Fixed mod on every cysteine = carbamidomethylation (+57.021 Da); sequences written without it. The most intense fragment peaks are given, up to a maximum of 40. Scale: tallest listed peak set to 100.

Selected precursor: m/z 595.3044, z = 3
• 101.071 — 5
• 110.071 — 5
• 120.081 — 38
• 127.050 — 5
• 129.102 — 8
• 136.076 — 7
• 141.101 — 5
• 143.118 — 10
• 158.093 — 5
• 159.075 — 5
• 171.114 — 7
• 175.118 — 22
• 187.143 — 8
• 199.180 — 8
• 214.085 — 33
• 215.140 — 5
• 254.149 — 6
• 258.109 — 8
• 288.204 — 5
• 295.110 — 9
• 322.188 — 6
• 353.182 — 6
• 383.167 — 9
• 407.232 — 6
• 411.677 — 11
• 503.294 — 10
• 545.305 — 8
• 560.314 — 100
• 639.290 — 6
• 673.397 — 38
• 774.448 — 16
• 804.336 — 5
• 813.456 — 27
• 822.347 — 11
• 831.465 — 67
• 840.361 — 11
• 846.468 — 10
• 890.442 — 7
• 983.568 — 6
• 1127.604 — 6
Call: FM[Oxidation]GSSLGSGLGTLGNTIR
Match confidence: 0.99
Elemental formula: C75H126N22O26S | Calculated mass: 1782.8934 Da | Precursor mass error: -1.2 ppm | Bond coverage: 10 of 17 | Order not shown by the fragments: F1-M2, G3-L6, G7-G9, N15-T16
Fragment matches:
• 101.071 — 5 = ?
• 110.071 — 5 = ?
• 120.081 — 38 = F immonium
• 127.050 — 5 = ?
• 129.102 — 8 = ?
• 136.076 — 7 = ?
• 141.101 — 5 = ?
• 143.118 — 10 = internal-LG-CO
• 158.093 — 5 = y1-NH3
• 159.075 — 5 = internal-GT
• 171.114 — 7 = internal-LG
• 175.118 — 22 = y1
• 187.143 — 8 = internal-TL-CO
• 199.180 — 8 = ?
• 214.085 — 33 = ?
• 215.140 — 5 = internal-TL
• 254.149 — 6 = ?
• 258.109 — 8 = ?
• 288.204 — 5 = y2
• 295.110 — 9 = b2
• 322.188 — 6 = ?
• 353.182 — 6 = ?
• 383.167 — 9 = ?
• 407.232 — 6 = y8-H2O^2
• 411.677 — 11 = ?
• 503.294 — 10 = y4
• 545.305 — 8 = ?
• 560.314 — 100 = y5
• 639.290 — 6 = b6
• 673.397 — 38 = y6
• 774.448 — 16 = y7
• 804.336 — 5 = ?
• 813.456 — 27 = y8-H2O
• 822.347 — 11 = b9-H2O
• 831.465 — 67 = y8
• 840.361 — 11 = b9
• 846.468 — 10 = ?
• 890.442 — 7 = ?
• 983.568 — 6 = y10-H2O
• 1127.604 — 6 = y12-H2O

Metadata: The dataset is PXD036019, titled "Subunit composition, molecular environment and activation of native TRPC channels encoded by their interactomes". The study covers Mus musculus and Rattus norvegicus. Recorded for this sample: material: brain plasma membrane-enriched fraction; genotype: TRPC1 knockout; treatment: affinity purification with anti-TRPC1 antibodies (1A+1B); extract: solubilised in ComplexioLyte CL-91. Proteins were cut into peptides with trypsin.